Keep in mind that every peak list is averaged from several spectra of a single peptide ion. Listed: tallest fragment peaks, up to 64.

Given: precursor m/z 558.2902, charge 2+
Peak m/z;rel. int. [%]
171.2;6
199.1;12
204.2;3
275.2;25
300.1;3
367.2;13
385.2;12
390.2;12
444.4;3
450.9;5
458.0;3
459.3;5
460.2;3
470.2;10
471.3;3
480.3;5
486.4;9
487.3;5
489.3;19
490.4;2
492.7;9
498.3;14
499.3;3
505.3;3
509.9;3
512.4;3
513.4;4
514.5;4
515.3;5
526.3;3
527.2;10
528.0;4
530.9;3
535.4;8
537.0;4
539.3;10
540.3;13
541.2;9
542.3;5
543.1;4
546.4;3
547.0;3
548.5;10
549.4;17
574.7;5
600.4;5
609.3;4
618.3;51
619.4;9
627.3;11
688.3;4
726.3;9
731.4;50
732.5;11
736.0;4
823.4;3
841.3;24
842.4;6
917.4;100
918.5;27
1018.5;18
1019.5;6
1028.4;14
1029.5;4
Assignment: PTWLEVDAGK
Assignment confidence: very high, 99%
Runners-up: none close
PTMs: none
Bonds covered: 8 of 9
From protein: Small ribosomal subunit protein uS4 (rpsD, P0A7V8)
Organism: Escherichia coli
Explained peaks:
| m/z | ion |
|---|---|
| 171.2 | a2 |
| 199.1 | b2 |
| 204.2 | y2 |
| 275.2 | y3 |
| 367.2 | b3-H2O |
| 385.2 | b3 |
| 390.2 | y4 |
| 459.3 | y8++ |
| 470.2 | a4 |
| 480.3 | b4-H2O |
| 489.3 | y5 |
| 490.4 | y5 isotope |
| 498.3 | b4 |
| 499.3 | b4 isotope |
| 509.9 | y9++ |
| 549.4 | prec-H2O++ |
| 609.3 | b5-H2O |
| 618.3 | y6 |
| 619.4 | y6 isotope |
| 627.3 | b5 |
| 726.3 | b6 |
| 731.4 | y7 |
| 732.5 | y7 isotope |
| 823.4 | b7-H2O |
| 841.3 | b7 |
| 842.4 | b7 isotope |
| 917.4 | y8 |
| 918.5 | y8 isotope |
| 1018.5 | y9 |
| 1019.5 | y9 isotope |

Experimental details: The sample comes from Escherichia coli. Fragmentation: CID. Expect fragment mass errors of up to 0.5 m/z.